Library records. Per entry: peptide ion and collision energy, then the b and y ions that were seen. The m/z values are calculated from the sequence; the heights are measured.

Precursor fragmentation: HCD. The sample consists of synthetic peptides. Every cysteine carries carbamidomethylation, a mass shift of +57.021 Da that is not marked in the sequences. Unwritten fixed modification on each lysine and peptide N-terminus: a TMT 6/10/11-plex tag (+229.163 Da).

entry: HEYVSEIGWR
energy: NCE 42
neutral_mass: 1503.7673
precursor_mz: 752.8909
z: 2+
Peak m/z,intensity,annotation
175.119,100.0,y1
330.677,3.0,y5++
361.198,9.0,y2
367.229,61.0,b1
418.220,22.0,y3
496.272,64.0,b2
531.304,48.0,y4
659.335,48.0,b3
660.346,14.0,y5
747.378,11.0,y6
758.403,25.0,b4
845.435,15.0,b5
846.447,16.0,y7
974.478,16.0,b6
1009.510,20.0,y8
1138.553,13.0,y9

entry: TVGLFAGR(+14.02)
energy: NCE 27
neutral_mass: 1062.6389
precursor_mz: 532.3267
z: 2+
Peak m/z,intensity,annotation
189.135,100.0,y1
246.156,6.0,y2
317.193,11.0,y3
331.218,97.0,b1
430.286,43.0,b2
464.262,20.0,y4
487.308,17.0,b3
600.392,48.0,b4
634.367,55.0,y6
733.436,48.0,y7
747.460,33.0,b5
818.497,40.0,b6
875.519,59.0,b7

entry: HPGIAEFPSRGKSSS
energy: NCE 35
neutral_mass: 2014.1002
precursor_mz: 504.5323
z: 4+
Peak m/z,intensity,annotation
106.050,2.0,y1
184.118,4.0,b1++
232.645,8.0,b2++
261.155,48.0,b3++
317.697,16.0,b4++
345.531,3.0,y8+++
353.216,13.0,b5++
367.229,81.0,b1
417.737,9.0,b6++
469.267,6.0,y7++
517.793,61.0,y8++
521.303,37.0,b3
550.300,9.0,y14+++
591.327,49.0,y9++
634.387,6.0,b4
655.849,45.0,y10++
691.367,100.0,y11++
694.393,4.0,y5
705.424,4.0,b5
747.909,26.0,y12++
776.420,29.0,y13++
834.467,3.0,b6

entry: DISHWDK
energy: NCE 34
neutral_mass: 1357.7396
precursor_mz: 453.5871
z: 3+
Peak m/z,intensity,annotation
339.195,5.0,y3++
341.690,29.0,b4++
345.197,18.0,b1
376.276,56.0,y1
407.724,14.0,y4++
434.729,9.0,b5++
451.240,4.0,y5++
458.281,23.0,b2
491.303,100.0,y2
492.243,13.0,b6++
507.782,4.0,y6++
545.313,97.0,b3
677.382,70.0,y3
682.372,40.0,b4
814.441,1.0,y4

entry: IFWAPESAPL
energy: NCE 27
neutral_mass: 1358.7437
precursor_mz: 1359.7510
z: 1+
Peak m/z,intensity,annotation
229.155,2.0,y2
343.254,9.0,b1
490.323,14.0,b2
613.319,12.0,y6
676.402,35.0,b3
684.356,4.0,y7
747.439,100.0,b4
844.492,1.0,b5
870.436,2.0,y8
973.534,13.0,b6
1017.504,1.0,y9
1060.567,22.0,b7
1131.604,62.0,b8
1228.656,1.0,b9

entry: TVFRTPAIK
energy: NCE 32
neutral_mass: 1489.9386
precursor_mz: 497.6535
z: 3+
Peak m/z,intensity,annotation
245.184,2.0,y2++
329.228,53.0,y4++
331.218,14.0,b1
367.232,100.0,b4++
376.276,71.0,y1
379.752,10.0,y5++
417.755,44.0,b5++
430.286,33.0,b2
457.803,2.0,y6++
489.360,55.0,y2
501.800,11.0,b7++
531.337,8.0,y7++
558.342,14.0,b8++
560.397,26.0,y3
577.355,13.0,b3
580.871,13.0,y8++
657.450,63.0,y4
758.497,16.0,y5

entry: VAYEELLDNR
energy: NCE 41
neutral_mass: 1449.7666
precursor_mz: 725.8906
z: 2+
Peak m/z,intensity,annotation
175.119,25.0,y1
289.162,100.0,y2
329.239,29.0,b1
400.276,25.0,b2
404.189,4.0,y3
517.273,2.0,y4
563.339,15.0,b3
630.357,7.0,y5
692.382,20.0,b4
759.400,5.0,y6
821.424,30.0,b5
888.442,2.0,y7
934.508,7.0,b6
1047.592,1.0,b7
1051.505,2.0,y8
1122.543,6.0,y9
1162.619,3.0,b8

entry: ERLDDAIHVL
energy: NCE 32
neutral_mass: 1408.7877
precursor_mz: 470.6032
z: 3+
Peak m/z,intensity,annotation
132.102,1.0,y1
231.170,8.0,y2
368.229,2.0,y3
372.216,6.0,b4++
429.730,15.0,b5++
465.248,27.0,b6++
521.790,100.0,b7++
590.320,42.0,b8++
858.452,2.0,b5
929.489,5.0,b6
1042.573,10.0,b7

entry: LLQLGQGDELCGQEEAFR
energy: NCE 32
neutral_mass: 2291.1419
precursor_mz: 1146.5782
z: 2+
Peak m/z,intensity,annotation
175.119,26.0,y1
322.187,7.0,y2
343.254,83.0,b1
393.224,26.0,y3
456.338,74.0,b2
522.267,24.0,y4
584.397,100.0,b3
651.310,7.0,y5
697.481,56.0,b4
754.502,18.0,b5
779.368,4.0,y6
836.390,16.0,y7
882.561,24.0,b6
939.582,8.0,b7
975.455,2.0,y17++
996.420,14.0,y8
1054.609,38.0,b8
1109.504,14.0,y9
1183.652,13.0,b9
1238.547,38.0,y10
1296.736,11.0,b10
1353.574,4.0,y11
1410.595,13.0,y12
1456.767,5.0,b11
1538.654,4.0,y13
1595.675,17.0,y14
1641.847,1.0,b13
1708.760,8.0,y15
1836.818,3.0,y16
1949.902,2.0,y17

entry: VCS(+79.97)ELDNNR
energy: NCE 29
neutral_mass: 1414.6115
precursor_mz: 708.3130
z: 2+
Peak m/z,intensity,annotation
175.119,20.0,y1
289.162,11.0,y2
329.239,33.0,b1
403.205,100.0,y3
489.269,13.0,b2
518.232,16.0,y4
631.316,21.0,y5
760.358,28.0,y6
785.310,6.0,b4
898.394,12.0,b5
1013.421,26.0,b6
1127.464,3.0,b7
1241.507,4.0,b8